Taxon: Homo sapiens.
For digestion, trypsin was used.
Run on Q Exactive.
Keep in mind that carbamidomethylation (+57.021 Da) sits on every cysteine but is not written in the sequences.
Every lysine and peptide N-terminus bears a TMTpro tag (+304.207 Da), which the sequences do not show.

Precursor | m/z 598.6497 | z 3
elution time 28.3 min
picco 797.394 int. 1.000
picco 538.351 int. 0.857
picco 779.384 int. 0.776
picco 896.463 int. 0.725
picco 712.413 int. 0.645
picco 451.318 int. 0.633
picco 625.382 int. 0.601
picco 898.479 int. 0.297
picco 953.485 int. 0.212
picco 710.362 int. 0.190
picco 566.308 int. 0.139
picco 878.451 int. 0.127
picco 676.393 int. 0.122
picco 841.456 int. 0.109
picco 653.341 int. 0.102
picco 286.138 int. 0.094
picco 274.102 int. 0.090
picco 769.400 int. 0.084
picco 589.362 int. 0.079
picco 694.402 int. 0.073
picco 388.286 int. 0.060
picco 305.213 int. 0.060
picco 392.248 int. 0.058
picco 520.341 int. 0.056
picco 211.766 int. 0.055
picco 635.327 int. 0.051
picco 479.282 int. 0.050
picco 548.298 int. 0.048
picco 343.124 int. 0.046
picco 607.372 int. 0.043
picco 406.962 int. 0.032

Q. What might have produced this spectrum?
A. SSSSGSVGESSSK (prob. 99%)

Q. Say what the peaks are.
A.
- y1, 451.318
- y2, 538.351
- y3, 625.382
- y4, 712.413
- y5, 841.456
- y6, 898.479
- b1, 392.248
- b2, 479.282
- b3, 566.308
- b4, 653.341
- b5, 710.362
- b6, 797.394
- b7, 896.463
- b8, 953.485
- y2-H2O, 520.341
- y3-H2O, 607.372
- y4-H2O, 694.402
- b3-H2O, 548.298
- b4-H2O, 635.327
- b6-H2O, 779.384
- b7-H2O, 878.451
- a6, 769.400
- internal GES, 274.102
- internal VGE, 286.138
- cleaved tag, 305.213

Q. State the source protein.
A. Keratin, type I cytoskeletal 10 (KRT10, P13645), residues 568 to 580.